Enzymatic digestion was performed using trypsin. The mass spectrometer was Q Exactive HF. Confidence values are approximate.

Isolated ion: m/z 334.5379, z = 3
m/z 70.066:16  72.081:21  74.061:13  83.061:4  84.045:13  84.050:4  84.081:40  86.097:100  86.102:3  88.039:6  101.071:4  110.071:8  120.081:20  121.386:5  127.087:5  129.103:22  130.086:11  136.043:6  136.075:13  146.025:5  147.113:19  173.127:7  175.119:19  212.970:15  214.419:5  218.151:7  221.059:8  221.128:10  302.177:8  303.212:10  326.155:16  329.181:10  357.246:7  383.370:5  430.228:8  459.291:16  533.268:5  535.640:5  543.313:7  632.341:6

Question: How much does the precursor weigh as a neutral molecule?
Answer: Evaluating 3 × (m/z − 1.00728) gives 1000.592 Da.

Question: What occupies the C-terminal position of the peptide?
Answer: Lysine, i.e. K.

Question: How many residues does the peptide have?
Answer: Peptide length = 9 residues.

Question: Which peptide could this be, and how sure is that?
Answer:
  KTEALLQAK (0.95)

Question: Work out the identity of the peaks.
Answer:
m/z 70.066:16 [?]  72.081:21 [?]  74.061:13 [y1++]  83.061:4 [?]  84.045:13 [immonium E-H2O]  84.050:4 [?]  84.081:40 [immonium K-NH3]  86.097:100 [immonium L/I]  86.102:3 [?]  88.039:6 [?]  101.071:4 [immonium Q]  110.071:8 [?]  120.081:20 [?]  121.386:5 [?]  127.087:5 [?]  129.103:22 [y1-H2O]  130.086:11 [y1-NH3]  136.043:6 [?]  136.075:13 [?]  146.025:5 [?]  147.113:19 [y1]  173.127:7 [?]  175.119:19 [?]  212.970:15 [?]  214.419:5 [?]  218.151:7 [y2]  221.059:8 [?]  221.128:10 [?]  302.177:8 [?]  303.212:10 [?]  326.155:16 [?]  329.181:10 [y3-NH3]  357.246:7 [?]  383.370:5 [?]  430.228:8 [b4]  459.291:16 [y4]  533.268:5 [?]  535.640:5 [?]  543.313:7 [b5]  632.341:6 [?]